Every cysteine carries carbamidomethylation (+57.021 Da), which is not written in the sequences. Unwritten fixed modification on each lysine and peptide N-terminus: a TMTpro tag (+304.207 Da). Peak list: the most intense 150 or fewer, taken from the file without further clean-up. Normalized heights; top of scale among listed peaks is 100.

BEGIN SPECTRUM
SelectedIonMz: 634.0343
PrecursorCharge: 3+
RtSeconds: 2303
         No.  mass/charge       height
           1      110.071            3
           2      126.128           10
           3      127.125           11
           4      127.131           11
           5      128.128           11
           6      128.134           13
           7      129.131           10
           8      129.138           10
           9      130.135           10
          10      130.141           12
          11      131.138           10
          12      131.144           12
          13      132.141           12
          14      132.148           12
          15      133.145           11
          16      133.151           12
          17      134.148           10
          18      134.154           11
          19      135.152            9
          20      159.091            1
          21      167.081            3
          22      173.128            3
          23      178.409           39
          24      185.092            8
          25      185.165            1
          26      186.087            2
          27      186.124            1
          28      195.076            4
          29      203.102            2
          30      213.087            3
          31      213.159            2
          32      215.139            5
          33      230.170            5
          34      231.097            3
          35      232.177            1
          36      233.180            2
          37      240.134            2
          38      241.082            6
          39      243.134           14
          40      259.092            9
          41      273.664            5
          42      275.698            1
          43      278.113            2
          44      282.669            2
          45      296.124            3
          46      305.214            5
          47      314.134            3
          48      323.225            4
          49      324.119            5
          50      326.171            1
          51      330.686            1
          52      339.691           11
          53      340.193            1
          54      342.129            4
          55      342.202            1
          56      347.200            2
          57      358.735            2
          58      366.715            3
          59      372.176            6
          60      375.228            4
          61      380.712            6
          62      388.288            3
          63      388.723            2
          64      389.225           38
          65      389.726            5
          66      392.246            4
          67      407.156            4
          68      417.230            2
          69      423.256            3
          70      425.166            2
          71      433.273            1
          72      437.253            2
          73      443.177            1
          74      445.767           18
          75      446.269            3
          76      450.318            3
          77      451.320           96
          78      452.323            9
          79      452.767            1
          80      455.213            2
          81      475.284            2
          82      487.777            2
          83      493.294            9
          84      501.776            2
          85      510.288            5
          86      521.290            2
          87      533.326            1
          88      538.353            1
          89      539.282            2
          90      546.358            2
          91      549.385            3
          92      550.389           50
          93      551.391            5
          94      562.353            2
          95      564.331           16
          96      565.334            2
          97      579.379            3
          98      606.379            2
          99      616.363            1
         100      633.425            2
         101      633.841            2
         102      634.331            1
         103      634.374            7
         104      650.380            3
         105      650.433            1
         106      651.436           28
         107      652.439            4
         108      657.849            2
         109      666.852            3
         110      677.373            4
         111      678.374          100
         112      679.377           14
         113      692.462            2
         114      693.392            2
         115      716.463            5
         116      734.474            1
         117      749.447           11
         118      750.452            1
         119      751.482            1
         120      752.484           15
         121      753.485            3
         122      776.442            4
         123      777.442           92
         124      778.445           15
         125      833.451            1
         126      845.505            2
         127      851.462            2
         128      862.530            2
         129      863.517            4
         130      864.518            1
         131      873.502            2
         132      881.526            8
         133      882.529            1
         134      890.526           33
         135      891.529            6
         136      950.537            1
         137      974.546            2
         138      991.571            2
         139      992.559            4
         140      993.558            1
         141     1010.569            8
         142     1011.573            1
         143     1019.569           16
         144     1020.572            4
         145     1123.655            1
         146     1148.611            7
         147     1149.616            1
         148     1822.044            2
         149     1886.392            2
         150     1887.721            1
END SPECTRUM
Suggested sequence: STANVLEETTVK (0.99)
Mods: only the fixed ones; Chemical formula: C70[13C]14H144N16[15N]4O28; Calculated monoisotopic mass: 1899.0810 Da; Precursor mass error: +0.0 ppm; Explained intensity: 75%; Source protein: Remodeling and spacing factor 1 (RSF1, Q96T23); Species: Homo sapiens
What each peak is: 451.32 y1 | 550.39 y2 | 275.70 y2 2+ | 651.44 y3 | 752.48 y4 | 881.53 y5 | 1010.57 y6 | 1123.66 y7 | 392.25 b1 | 493.29 b2 | 564.33 b3 | 678.37 b4 | 777.44 b5 | 890.53 b6 | 1019.57 b7 | 1148.61 b8 | 633.43 y3-H2O | 734.47 y4-H2O | 863.52 y5-H2O | 992.56 y6-H2O | 475.28 b2-H2O | 873.50 b6-NH3 | 650.38 a4 | 749.45 a5 | 862.53 a6 | 991.57 a7 | 185.09 internal TT-H2O | 185.17 internal VL-CO | 186.09 internal AN | 203.10 internal TT | 213.09 internal ET-H2O | 213.16 internal VL | 215.14 internal LE-CO | 231.10 internal ET | 241.08 internal EE-H2O | 243.13 internal LE | 259.09 internal EE | 342.20 internal VLE | 372.18 internal LEE | 305.21 whole tag | 126.13 reporter ion | 127.13 reporter ion | 127.13 reporter ion | 128.13 reporter ion | 128.13 reporter ion | 129.13 reporter ion | 129.14 reporter ion | 130.14 reporter ion | 130.14 reporter ion | 131.14 reporter ion | 131.14 reporter ion | 132.14 reporter ion | 132.15 reporter ion | 133.15 reporter ion | 133.15 reporter ion | 134.15 reporter ion | 134.15 reporter ion | 135.15 reporter ion | 452.32 y1 13C | 551.39 y2 13C | 565.33 b3 13C | 652.44 y3 13C | 679.38 b4 13C | 750.45 a5 13C | 753.49 y4 13C | 778.45 b5 13C | 864.52 y5-H2O 13C | 882.53 y5 13C | 891.53 b6 13C | 993.56 y6-H2O 13C | 1011.57 y6 13C | 1020.57 b7 13C | 1149.62 b8 13C

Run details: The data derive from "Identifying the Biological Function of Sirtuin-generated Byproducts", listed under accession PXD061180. The material is from Homo sapiens. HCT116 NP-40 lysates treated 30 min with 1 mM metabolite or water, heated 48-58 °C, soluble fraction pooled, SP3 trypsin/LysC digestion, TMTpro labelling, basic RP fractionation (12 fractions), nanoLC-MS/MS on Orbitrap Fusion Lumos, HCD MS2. Sample conditions: strain: HCT116; material: cell lysate; extract: soluble fraction after 48-58 °C heat gradient; multiplexed treatments: water control, O-acetyl-ADP-ribose, ADP-ribose, nicotinamide, NAD, AMP (1 mM each). Peptides were produced with trypsin as the protease. Spectra were recorded on Orbitrap Fusion Lumos using HCD fragmentation.